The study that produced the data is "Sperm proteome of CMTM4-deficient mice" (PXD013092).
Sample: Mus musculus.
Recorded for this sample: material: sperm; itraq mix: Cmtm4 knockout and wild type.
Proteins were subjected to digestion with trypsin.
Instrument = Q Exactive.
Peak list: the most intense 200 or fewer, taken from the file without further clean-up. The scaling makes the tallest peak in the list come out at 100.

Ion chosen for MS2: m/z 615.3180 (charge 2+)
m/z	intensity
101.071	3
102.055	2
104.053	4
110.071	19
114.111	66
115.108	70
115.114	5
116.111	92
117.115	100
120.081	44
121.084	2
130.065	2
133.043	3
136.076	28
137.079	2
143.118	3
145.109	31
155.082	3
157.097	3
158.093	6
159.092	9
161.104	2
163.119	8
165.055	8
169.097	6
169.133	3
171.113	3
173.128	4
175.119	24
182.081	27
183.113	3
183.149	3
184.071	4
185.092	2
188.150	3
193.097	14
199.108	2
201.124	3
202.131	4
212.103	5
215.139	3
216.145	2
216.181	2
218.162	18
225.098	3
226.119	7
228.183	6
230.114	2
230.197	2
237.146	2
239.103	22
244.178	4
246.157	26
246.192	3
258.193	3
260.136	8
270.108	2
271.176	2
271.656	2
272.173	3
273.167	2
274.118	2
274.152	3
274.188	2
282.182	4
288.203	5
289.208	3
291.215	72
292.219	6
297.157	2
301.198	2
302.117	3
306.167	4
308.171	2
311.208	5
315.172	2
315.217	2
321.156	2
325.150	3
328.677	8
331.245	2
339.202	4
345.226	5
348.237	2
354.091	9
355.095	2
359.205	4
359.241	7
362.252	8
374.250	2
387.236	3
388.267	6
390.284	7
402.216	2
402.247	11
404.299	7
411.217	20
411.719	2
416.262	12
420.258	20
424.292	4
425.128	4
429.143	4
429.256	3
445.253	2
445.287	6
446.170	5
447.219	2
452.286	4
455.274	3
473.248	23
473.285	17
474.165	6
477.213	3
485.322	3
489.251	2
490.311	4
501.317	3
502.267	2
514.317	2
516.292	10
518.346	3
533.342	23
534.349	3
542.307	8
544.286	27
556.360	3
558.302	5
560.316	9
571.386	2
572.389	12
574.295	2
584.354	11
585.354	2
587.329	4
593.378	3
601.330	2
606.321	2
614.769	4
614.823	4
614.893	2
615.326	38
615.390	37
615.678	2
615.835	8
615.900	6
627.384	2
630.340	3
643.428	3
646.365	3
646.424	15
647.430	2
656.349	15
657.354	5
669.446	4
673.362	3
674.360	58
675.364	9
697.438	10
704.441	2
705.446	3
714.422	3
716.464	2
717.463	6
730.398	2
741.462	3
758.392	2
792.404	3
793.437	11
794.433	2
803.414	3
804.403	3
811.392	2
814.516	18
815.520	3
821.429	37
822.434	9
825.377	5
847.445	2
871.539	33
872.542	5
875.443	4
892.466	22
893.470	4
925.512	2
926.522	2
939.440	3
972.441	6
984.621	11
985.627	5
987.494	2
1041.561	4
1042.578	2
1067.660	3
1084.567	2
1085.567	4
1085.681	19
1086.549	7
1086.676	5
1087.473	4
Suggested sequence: [iTRAQ4plex]-VTQSNFAVGY [confident]
Elemental formula: C53[13C]3H84N13[15N]O17; Monoisotopic mass: 1228.6210 Da; Backbone bonds with an ion: 9 of 9; From protein: Non-selective voltage-gated ion channel VDAC1 (Vdac1, Q60932); Location: 177-186; Precursor neutral mass: 1228.621 Da; Specificity: one end was not made by the enzyme; Stretches of unproven order: none
Matched peaks: {"117.12": "reporter", "116.11": "reporter", "115.11": "reporter", "114.11": "reporter", "674.36": "b5+", "120.08": "immonium F", "821.43": "b6+", "145.11": "intact tag", "136.08": "immonium Y", "182.08": "y1+", "239.10": "y2+", "892.47": "b7+", "473.29": "b3+", "656.35": "b5-H2O+", "793.44": "a6+", "675.36": "b5+ M+1", "822.43": "b6+ M+1", "560.32": "b4+", "542.31": "b4-H2O+", "445.29": "a3+", "115.11": "reporter", "345.23": "b2+", "657.35": "b5-H2O+ M+1", "244.18": "b1+", "893.47": "b7+ M+1", "875.44": "b7-NH3+", "646.37": "a5+", "477.21": "internal QSNF", "101.07": "immonium Q", "455.27": "b3-H2O+", "804.40": "b6-NH3+", "803.41": "b6-H2O+", "137.08": "immonium Y M+1", "216.18": "a1+", "121.08": "immonium F M+1"}